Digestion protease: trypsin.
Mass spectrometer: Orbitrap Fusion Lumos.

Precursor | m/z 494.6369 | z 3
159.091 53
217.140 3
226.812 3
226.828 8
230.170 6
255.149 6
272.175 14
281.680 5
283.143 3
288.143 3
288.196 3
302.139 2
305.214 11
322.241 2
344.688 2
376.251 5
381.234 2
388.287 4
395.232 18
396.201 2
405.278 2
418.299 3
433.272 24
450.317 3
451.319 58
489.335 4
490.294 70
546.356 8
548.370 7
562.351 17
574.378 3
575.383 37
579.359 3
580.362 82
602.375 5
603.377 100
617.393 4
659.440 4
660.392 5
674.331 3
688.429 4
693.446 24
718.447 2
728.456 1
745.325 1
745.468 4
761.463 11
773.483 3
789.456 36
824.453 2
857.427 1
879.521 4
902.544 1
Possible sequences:
  [+304.2071]-QGIWIEK[+304.2071] - 0.99
Modifications: a TMTpro tag on the N-terminus and a TMTpro tag on K7
Formula: C57[13C]14H114N12[15N]4O17
Precursor error: -0.7 ppm
Matched intensity: 78%
What each peak is:
- y1, 451.319
- y2, 580.362
- y3, 693.446
- y4, 879.521
- b1, 433.272
- b2, 490.294
- b3, 603.377
- b4, 789.456
- b5, 902.544
- y2-18, 562.351
- y2-18^2, 281.680
- a1, 405.278
- a3, 575.383
- a4, 761.463
- immonium W, 159.091
- tag ion, 305.214